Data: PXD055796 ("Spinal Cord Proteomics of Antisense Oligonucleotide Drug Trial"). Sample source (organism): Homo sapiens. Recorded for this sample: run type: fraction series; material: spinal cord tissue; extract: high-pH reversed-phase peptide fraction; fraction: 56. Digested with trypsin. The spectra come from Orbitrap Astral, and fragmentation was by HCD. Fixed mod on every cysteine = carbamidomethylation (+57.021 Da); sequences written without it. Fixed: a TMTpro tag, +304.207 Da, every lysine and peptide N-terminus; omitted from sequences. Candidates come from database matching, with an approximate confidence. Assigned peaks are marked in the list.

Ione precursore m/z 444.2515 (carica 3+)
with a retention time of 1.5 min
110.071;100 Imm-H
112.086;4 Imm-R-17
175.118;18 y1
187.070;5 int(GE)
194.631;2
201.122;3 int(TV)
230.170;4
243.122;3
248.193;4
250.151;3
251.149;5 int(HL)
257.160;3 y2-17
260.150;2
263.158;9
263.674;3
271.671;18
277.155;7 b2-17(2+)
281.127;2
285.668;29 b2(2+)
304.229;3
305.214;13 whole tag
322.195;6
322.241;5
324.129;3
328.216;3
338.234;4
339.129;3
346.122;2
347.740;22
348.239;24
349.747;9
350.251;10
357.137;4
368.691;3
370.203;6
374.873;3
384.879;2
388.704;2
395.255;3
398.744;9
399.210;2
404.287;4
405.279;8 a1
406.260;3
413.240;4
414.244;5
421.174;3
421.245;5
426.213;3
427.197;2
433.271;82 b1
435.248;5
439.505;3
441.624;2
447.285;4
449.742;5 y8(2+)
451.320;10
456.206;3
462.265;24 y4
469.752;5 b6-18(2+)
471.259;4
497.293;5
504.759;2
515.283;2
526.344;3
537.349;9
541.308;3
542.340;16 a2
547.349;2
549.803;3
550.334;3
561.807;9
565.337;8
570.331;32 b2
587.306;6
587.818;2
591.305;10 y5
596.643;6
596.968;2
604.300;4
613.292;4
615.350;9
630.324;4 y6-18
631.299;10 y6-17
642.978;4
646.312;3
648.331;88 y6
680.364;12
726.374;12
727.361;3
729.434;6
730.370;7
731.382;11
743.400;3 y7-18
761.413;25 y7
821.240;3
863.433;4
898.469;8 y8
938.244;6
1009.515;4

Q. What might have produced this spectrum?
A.
1) QHLGESTVR: 99%

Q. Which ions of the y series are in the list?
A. y1, y4, y5, y6, y7 and y8.

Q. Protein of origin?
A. ATP synthase F(1) complex subunit beta, mitochondrial (ATP5F1B, P06576), residues 101 to 109.

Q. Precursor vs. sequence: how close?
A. The mass error is +0.1 ppm, as the calculated m/z is 444.2515.

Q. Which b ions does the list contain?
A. b1 and b2.